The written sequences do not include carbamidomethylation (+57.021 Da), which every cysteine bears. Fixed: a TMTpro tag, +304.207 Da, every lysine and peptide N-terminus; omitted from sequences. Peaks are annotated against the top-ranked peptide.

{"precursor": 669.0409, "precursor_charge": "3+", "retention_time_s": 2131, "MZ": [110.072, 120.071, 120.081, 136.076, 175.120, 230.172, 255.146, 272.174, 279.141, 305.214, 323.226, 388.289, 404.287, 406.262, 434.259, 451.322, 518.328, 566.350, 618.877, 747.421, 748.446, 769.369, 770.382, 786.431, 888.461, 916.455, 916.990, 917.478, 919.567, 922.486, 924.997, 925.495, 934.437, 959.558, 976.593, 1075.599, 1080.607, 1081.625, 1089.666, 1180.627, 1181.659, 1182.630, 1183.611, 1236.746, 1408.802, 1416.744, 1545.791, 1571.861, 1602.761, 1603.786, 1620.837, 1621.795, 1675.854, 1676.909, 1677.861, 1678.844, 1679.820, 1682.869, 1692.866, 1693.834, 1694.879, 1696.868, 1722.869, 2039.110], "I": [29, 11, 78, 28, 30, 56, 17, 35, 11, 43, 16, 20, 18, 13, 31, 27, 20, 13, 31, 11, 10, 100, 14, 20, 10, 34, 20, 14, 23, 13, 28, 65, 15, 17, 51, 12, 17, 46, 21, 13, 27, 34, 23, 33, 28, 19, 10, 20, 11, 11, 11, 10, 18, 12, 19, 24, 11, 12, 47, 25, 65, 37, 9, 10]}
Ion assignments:
175.120 y1 +R
272.174 y2 +P
919.567 y5 +NTK
976.593 y6 +G
1089.666 y7 +L
1236.746 y8 +F
618.877 y8 2+
1408.802 y10 +GD
1571.861 y11 +Y
786.431 y11 2+
434.259 b1 +E
769.369 b4 +YGD
916.455 b5 +F
255.146 y2-NH3
959.558 y6-NH3
406.262 a1
120.081 imm(F)
136.076 imm(Y)
305.214 whole tag
Peptide: EYGDFLGNTKPR - 99%
Modifications: only the fixed ones
Calculated mass: 2004.0926 Da
Mass error: +4.1 ppm
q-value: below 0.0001
Precursor neutral mass: 2004.101 Da
Order not shown by the fragments: G3-D4, N8-K10

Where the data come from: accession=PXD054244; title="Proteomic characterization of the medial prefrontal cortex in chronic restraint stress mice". Sample: Mus musculus. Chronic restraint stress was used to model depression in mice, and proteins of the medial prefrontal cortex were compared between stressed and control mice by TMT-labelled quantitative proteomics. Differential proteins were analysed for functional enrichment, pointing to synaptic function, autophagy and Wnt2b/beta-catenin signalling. Sample details: material: medial prefrontal cortex. Protein digestion was performed with trypsin. Instrument for these spectra: Orbitrap Fusion Lumos.